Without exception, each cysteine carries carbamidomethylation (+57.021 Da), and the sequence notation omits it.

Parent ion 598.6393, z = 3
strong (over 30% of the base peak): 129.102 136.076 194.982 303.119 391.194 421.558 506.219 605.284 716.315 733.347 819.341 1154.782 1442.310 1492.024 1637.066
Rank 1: IKQAIADGTYQVDSER
Match confidence: 0.90
Also possible: none found
PTMs: none
Elemental formula: C76H124N22O28
Intensity explained: 49%
Cleavages seen: 4 of 15
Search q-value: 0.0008
Protein: Negative regulator of flagellin synthesis (flgM, G3XCL4)
Protein positions: 80-95
Observed mass: 1792.896 Da
Stretches of unproven order: I1-Y10, S14-R16
Fragment annotation:
  605.28 y5
  136.08 imm Y
  733.35 y6
  716.32 y6-NH3
  391.19 y3
  506.22 y4

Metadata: Species listed for the study: Pseudomonas aeruginosa and Achromobacter xylosoxidans. The digesting enzyme was trypsin. Acquisition was done on Q Exactive HF.